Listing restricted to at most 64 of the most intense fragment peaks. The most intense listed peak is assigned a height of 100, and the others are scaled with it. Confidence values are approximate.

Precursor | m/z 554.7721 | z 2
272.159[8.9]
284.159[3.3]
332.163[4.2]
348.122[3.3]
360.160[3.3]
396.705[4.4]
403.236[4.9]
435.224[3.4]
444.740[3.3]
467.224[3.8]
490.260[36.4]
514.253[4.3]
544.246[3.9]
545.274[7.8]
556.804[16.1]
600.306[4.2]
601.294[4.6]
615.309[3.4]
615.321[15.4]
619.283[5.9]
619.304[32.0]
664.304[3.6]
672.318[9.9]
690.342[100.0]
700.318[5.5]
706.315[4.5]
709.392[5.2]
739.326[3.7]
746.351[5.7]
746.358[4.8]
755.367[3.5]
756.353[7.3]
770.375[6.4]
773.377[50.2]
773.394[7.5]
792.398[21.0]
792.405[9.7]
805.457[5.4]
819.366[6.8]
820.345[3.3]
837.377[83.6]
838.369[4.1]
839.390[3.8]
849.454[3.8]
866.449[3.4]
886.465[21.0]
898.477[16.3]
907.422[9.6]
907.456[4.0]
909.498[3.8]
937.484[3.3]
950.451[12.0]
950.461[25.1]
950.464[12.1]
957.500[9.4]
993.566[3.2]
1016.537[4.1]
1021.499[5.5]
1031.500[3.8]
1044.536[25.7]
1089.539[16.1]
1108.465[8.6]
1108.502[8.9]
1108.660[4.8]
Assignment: SALM(ox)AESQQK (confidence 99%)
Modified residues: oxidation on M4
Elemental formula: C44H77N13O18S
Intensity explained: 56%
Backbone bonds with an ion: 7 of 9
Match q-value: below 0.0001
What each peak is:
403.236 y3 +QQK
490.260 y4 +S
619.304 y5 +E
690.342 y6 +A
837.377 y7 +M(ox)
950.461 y8 +L
1021.499 y9 +A
272.159 b3 +SAL
619.283 b6 +M(ox)AE
706.315 b7 +S
601.294 y5-H2O
773.377 y7-CH4SO
819.366 y7-H2O
820.345 y7-NH3
886.465 y8-CH4SO
467.224 y8-NH3^2
957.500 y9-CH4SO
332.163 internal ALM(ox)
348.122 internal M(ox)AE

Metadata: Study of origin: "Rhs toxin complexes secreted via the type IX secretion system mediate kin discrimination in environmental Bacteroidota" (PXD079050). The biological material was derived from Chryseobacterium nematophagum. Sample details: material: culture supernatant (secreted proteins); time: overnight culture; extract: TCA precipitation. Protein digestion was performed with trypsin. Which instrument? timsTOF HT.